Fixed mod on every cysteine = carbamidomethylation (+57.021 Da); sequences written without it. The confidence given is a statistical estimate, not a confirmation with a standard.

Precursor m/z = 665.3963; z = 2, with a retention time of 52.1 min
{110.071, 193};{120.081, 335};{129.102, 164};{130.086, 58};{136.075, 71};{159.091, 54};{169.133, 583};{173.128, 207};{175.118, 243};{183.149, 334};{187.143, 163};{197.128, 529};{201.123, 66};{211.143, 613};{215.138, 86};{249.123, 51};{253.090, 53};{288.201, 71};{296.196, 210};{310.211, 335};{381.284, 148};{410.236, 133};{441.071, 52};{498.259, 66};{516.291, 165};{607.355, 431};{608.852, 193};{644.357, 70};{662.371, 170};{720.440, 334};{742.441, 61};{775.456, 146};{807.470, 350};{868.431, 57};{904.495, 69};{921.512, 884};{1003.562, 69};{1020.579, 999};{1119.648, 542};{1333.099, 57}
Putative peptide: LPVVNSIGYVLR
Chance of being right: 0.99
Molecular formula: C62H104N16O16
Calculated monoisotopic mass: 1328.7816 Da
Share of listed intensity explained: 76%
Backbone bonds with an ion: 9 of 11
Protein match: Sex comb on midleg-like protein 4 (SCML4, Q8N228)
Protein positions: 176-187
Peak labels:
m/z 175.118: y1 +R
m/z 288.201: y2 +L
m/z 607.355: y5 +GYV
m/z 720.440: y6 +I
m/z 807.470: y7 +S
m/z 921.512: y8 +N
m/z 1020.579: y9 +V
m/z 1119.648: y10 +V
m/z 608.852: y11^2 +P
m/z 211.143: b2 +LP
m/z 310.211: b3 +V
m/z 1003.562: y9-17
m/z 183.149: a2
m/z 169.133: int. PV-28
m/z 173.128: int. SI-28
m/z 197.128: int. PV
m/z 201.123: int. SI
m/z 296.196: int. PVV
m/z 410.236: int. PVVN
m/z 136.075: imm(Y)

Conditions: Sampled organism(s): Homo sapiens. Fragmentation by HCD.